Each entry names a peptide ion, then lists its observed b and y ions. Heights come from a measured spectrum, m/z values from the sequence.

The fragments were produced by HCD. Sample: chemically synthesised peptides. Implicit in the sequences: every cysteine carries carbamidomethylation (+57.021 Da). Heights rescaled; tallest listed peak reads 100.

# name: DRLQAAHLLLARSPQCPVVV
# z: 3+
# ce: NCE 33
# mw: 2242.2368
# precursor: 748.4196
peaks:
396.709 ... 100 = b_7^2;
453.251 ... 61 = b_8^2;
835.976 ... 57 = b_15^2;
915.991 ... 54 = b_16^2;
509.793 ... 37 = b_9^2;
655.352 ... 37 = b_6;
1014.052 ... 33 = b_18^2;
217.155 ... 26 = y_2;
792.411 ... 17 = b_7;
679.904 ... 16 = b_12^2;
566.335 ... 13 = b_10^2;
723.420 ... 11 = b_13^2;
613.340 ... 8 = y_11^2;
413.276 ... 7 = y_4;
964.518 ... 5 = b_17^2;
584.315 ... 4 = b_5;
1112.588 ... 4 = y_10;
1225.672 ... 4 = y_11;
118.086 ... 3 = y_1;
601.854 ... 3 = b_11^2;
905.495 ... 3 = b_8;
1063.586 ... 3 = b_19^2;
1338.756 ... 3 = y_12;
272.135 ... 2 = b_2;
328.180 ... 2 = b_6^2;
513.278 ... 2 = b_4;
573.307 ... 2 = y_5;
771.947 ... 2 = b_14^2;
1041.551 ... 2 = y_9;
385.219 ... 1 = b_3;
798.418 ... 1 = y_7;
1018.579 ... 1 = b_9;
1131.663 ... 1 = b_10
$$$$

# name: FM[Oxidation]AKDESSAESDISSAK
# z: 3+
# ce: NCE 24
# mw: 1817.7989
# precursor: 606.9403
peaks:
707.357 ... 100 = y_7;
836.400 ... 98 = y_8;
762.855 ... 38 = y_15^2;
556.732 ... 34 = b_10^2;
620.325 ... 31 = y_6;
392.214 ... 28 = y_4;
994.469 ... 26 = y_10;
456.692 ... 22 = b_8^2;
907.437 ... 21 = y_9;
147.113 ... 20 = y_1;
912.377 ... 20 = b_8;
505.298 ... 18 = y_5;
492.211 ... 17 = b_9^2;
657.761 ... 15 = b_12^2;
454.222 ... 14 = y_9^2;
983.414 ... 13 = b_9;
497.738 ... 12 = y_10^2;
825.345 ... 12 = b_7;
305.182 ... 11 = y_3;
738.313 ... 11 = b_6;
295.111 ... 9 = b_2;
727.336 ... 9 = y_14^2;
418.703 ... 8 = y_8^2;
413.176 ... 7 = b_7^2;
494.243 ... 7 = b_4;
1112.456 ... 7 = b_10;
1081.501 ... 6 = y_11
$$$$

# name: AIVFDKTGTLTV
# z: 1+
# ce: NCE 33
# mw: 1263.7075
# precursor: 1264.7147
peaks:
284.197 ... 100 = b_3;
185.128 ... 86 = b_2;
775.435 ... 48 = b_7;
719.430 ... 27 = y_7;
546.292 ... 21 = b_5;
832.456 ... 14 = b_8;
431.265 ... 13 = b_4;
834.457 ... 12 = y_8;
674.387 ... 11 = b_6;
933.504 ... 11 = b_9;
981.525 ... 8 = y_9;
1046.588 ... 8 = b_10;
1147.636 ... 4 = b_11;
1080.594 ... 3 = y_10
$$$$

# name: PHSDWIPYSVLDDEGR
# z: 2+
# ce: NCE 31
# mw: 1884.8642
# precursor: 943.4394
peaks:
1150.537 ... 100 = y_10;
235.119 ... 43 = b_2;
736.341 ... 34 = b_6;
623.257 ... 21 = b_5;
437.178 ... 15 = b_4;
1263.622 ... 12 = y_11;
1651.760 ... 11 = y_14;
361.183 ... 9 = y_3;
476.210 ... 8 = y_4;
894.913 ... 8 = y_15^2;
1449.701 ... 8 = y_12;
232.140 ... 4 = y_2;
322.151 ... 4 = b_3;
890.421 ... 4 = y_8;
1564.728 ... 4 = y_13;
704.321 ... 3 = y_6;
1053.485 ... 3 = y_9;
175.119 ... 2 = y_1;
591.237 ... 2 = y_5;
803.389 ... 2 = y_7
$$$$

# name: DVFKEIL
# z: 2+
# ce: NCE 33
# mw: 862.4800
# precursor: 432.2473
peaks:
132.102 ... 100 = y_1;
502.324 ... 50 = y_4;
649.392 ... 46 = y_5;
619.309 ... 39 = b_5;
215.103 ... 36 = b_2;
732.393 ... 18 = b_6;
245.186 ... 16 = y_2;
362.171 ... 10 = b_3;
374.229 ... 5 = y_3
$$$$

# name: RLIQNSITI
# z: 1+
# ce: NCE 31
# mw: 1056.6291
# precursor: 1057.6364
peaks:
926.542 ... 100 = b_8;
712.410 ... 85 = b_6;
625.378 ... 83 = b_5;
511.335 ... 68 = b_4;
825.494 ... 60 = b_7;
383.277 ... 36 = b_3
$$$$

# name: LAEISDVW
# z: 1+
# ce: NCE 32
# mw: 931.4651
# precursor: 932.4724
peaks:
314.171 ... 100 = b_3;
185.128 ... 41 = b_2;
629.314 ... 19 = b_6;
427.255 ... 18 = b_4;
205.097 ... 7 = y_1;
304.166 ... 7 = y_2;
514.287 ... 4 = b_5;
728.383 ... 3 = b_7
$$$$

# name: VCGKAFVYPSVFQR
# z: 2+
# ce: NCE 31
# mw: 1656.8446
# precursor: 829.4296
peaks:
896.462 ... 100 = y_7;
1213.636 ... 98 = y_10;
733.399 ... 90 = y_6;
1142.599 ... 89 = y_9;
995.531 ... 65 = y_8;
516.260 ... 40 = b_5;
260.106 ... 36 = b_2;
663.328 ... 29 = b_6;
779.895 ... 27 = y_13^2;
1398.753 ... 25 = y_12;
762.397 ... 24 = b_7;
445.223 ... 17 = b_4;
699.880 ... 13 = y_12^2;
925.460 ... 13 = b_8;
317.128 ... 12 = b_3;
671.369 ... 11 = y_11^2;
175.119 ... 9 = y_1;
450.246 ... 7 = y_3;
636.346 ... 6 = y_5;
1341.731 ... 4 = y_11;
303.178 ... 3 = y_2;
549.314 ... 3 = y_4;
1208.613 ... 2 = b_11;
1109.545 ... 1 = b_10;
1355.682 ... 1 = b_12;
1483.740 ... 1 = b_13
$$$$

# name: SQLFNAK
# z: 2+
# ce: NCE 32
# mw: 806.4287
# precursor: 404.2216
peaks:
592.345 ... 100 = y_5;
216.098 ... 92 = b_2;
479.261 ... 74 = y_4;
332.193 ... 68 = y_3;
218.150 ... 50 = y_2;
147.113 ... 26 = y_1;
329.182 ... 5 = b_3;
240.134 ... 3 = y_4^2;
720.404 ... 2 = y_6
$$$$

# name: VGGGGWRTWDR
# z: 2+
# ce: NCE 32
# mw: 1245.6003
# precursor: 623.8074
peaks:
175.119 ... 100 = y_1;
1072.496 ... 68 = b_10;
577.273 ... 16 = y_4;
1090.518 ... 14 = y_9;
574.273 ... 9 = y_10^2;
157.097 ... 8 = b_2;
670.342 ... 7 = b_7;
214.119 ... 6 = b_3;
476.225 ... 6 = y_3;
545.763 ... 6 = y_9^2;
290.146 ... 4 = y_2;
771.390 ... 4 = b_8;
957.469 ... 4 = b_9;
488.741 ... 3 = y_7^2;
460.230 ... 2 = y_6^2
$$$$

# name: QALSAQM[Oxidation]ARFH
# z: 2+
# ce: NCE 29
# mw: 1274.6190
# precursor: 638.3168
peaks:
963.447 ... 100 = y_8;
200.103 ... 92 = b_2;
156.077 ... 89 = y_1;
313.187 ... 74 = b_3;
538.769 ... 57 = y_9^2;
805.377 ... 47 = y_6;
876.414 ... 47 = y_7;
1076.531 ... 47 = y_9;
482.227 ... 40 = y_8^2;
530.283 ... 38 = y_4;
677.319 ... 38 = y_5;
560.782 ... 34 = b_10^2;
303.145 ... 26 = y_2;
459.246 ... 26 = y_3;
574.287 ... 26 = y_10^2;
438.711 ... 15 = y_7^2;
1120.557 ... 15 = b_10;
400.219 ... 9 = b_4;
403.192 ... 9 = y_6^2;
471.256 ... 6 = b_5;
973.488 ... 6 = b_9;
1147.568 ... 6 = y_10;
599.315 ... 2 = b_6
$$$$

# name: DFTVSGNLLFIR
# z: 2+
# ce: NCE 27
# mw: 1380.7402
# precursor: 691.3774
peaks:
919.536 ... 100 = y_8;
832.504 ... 51 = y_7;
1018.604 ... 28 = y_9;
364.150 ... 27 = b_3;
263.103 ... 24 = b_2;
1119.652 ... 17 = y_10;
435.271 ... 12 = y_3;
288.203 ... 8 = y_2;
175.119 ... 7 = y_1;
548.355 ... 7 = y_4;
775.482 ... 7 = y_6;
661.440 ... 5 = y_5;
509.806 ... 4 = y_9^2
$$$$